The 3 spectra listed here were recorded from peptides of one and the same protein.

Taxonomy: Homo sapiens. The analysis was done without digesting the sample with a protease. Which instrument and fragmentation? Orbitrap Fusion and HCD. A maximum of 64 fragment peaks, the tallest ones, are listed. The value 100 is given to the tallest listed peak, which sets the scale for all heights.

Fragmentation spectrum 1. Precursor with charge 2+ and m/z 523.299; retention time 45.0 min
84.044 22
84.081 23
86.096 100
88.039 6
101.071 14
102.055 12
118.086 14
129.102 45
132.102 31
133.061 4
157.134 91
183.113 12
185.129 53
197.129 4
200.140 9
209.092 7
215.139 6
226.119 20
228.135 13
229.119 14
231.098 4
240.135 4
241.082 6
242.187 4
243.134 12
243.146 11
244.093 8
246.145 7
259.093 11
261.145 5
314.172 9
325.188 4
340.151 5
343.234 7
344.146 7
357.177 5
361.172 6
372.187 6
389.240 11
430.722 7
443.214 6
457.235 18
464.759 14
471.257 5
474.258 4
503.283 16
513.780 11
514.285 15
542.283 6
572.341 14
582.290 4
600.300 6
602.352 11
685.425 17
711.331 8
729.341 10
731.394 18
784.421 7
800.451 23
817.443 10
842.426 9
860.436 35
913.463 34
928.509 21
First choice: KITTQLDQV
How sure: near certain
Peaks accounted for: 84.044 Q-NH3 immonium; 84.081 K-NH3 immonium; 86.096 L/I immonium; 88.039 D immonium; 101.071 Q immonium; 118.086 y1; 228.135 y2-H2O; 229.119 y2-NH3; 242.187 b2; 246.145 y2; 343.234 b3; 344.146 y3-NH3; 357.177 internal QLD; 361.172 y3; 457.235 y4-NH3; 464.759 b8 2+; 474.258 y4; 572.341 b5; 685.425 b6; 800.451 b7; 928.509 b8
Probably co-isolated: ALEEVNKEL [z=2] - 132.102 y1; 185.129 b2; 261.145 y2; 314.172 b3; 389.240 y3; 443.214 b4; 503.283 y4; 542.283 b5; 602.352 y5; 731.394 y6; 784.421 b7; 860.436 y7; 913.463 b8

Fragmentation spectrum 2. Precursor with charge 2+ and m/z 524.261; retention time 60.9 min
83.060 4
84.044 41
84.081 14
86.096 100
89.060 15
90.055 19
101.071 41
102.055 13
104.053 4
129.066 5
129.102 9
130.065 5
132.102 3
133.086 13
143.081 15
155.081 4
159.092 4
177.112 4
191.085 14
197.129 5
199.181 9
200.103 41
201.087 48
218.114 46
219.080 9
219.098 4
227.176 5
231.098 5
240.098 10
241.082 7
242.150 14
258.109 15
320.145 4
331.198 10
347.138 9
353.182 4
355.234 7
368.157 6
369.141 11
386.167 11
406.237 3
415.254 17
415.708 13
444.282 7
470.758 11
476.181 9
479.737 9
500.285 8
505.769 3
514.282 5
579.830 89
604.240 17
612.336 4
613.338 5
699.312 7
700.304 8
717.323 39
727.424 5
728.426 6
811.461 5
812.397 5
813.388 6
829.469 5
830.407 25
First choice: SMQEQLIQA
How sure: near certain
Peaks accounted for: 84.044 E-H2O immonium; 86.096 L/I immonium; 90.055 y1; 101.071 Q immonium; 102.055 E immonium; 104.053 M immonium; 191.085 a2; 199.181 internal LI-CO; 200.103 y2-H2O; 201.087 y2-NH3; 218.114 y2; 219.080 b2; 227.176 internal LI; 240.098 internal QE-H2O; 242.150 internal QL; 258.109 internal QE; 331.198 y3; 347.138 b3; 355.234 internal QLI; 368.157 internal QEQ-H2O; 386.167 internal QEQ; 444.282 y4; 476.181 b4; 604.240 b5; 699.312 b6-H2O; 700.304 b6-NH3; 717.323 b6; 812.397 b7-H2O; 813.388 b7-NH3; 830.407 b7

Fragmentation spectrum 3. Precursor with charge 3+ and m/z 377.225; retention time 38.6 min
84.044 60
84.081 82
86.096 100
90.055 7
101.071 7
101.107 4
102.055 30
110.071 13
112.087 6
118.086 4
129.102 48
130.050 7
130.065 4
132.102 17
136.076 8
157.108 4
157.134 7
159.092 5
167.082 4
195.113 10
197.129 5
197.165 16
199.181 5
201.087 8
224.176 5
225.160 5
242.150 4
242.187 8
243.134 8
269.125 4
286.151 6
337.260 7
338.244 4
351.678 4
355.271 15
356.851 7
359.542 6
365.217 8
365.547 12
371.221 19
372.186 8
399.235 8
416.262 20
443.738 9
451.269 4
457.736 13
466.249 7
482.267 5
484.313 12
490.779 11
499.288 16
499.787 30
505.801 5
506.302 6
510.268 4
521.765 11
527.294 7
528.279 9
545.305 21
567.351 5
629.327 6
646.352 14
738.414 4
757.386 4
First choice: KLLETERQL
How sure: near certain
Peaks accounted for: 84.044 E-H2O immonium; 84.081 K-NH3 immonium; 86.096 L/I immonium; 101.071 Q immonium; 101.107 a1; 102.055 E immonium; 112.087 R-NH3 immonium; 132.102 y1; 224.176 b2-H2O; 225.160 b2-NH3; 242.150 y2-H2O; 242.187 b2; 243.134 y2-NH3; 286.151 internal ER; 337.260 b3-H2O; 338.244 b3-NH3; 355.271 b3; 371.221 precursor-H2O 3+; 399.235 y3-NH3; 416.262 y3; 484.313 b4; 490.779 b8-H2O 2+; 499.787 b8 2+; 527.294 y4-H2O; 528.279 y4-NH3; 545.305 y4; 567.351 b5-H2O; 629.327 y5-NH3; 646.352 y5; 757.386 y6-H2O

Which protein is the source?
Early endosome antigen 1 (EEA1, Q15075).

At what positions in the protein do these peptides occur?
KLLETERQL (422-430), KITTQLDQV (685-693), SMQEQLIQA (935-943).

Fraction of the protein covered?
The coverage comes to 27 of 1411 residues, or 2%.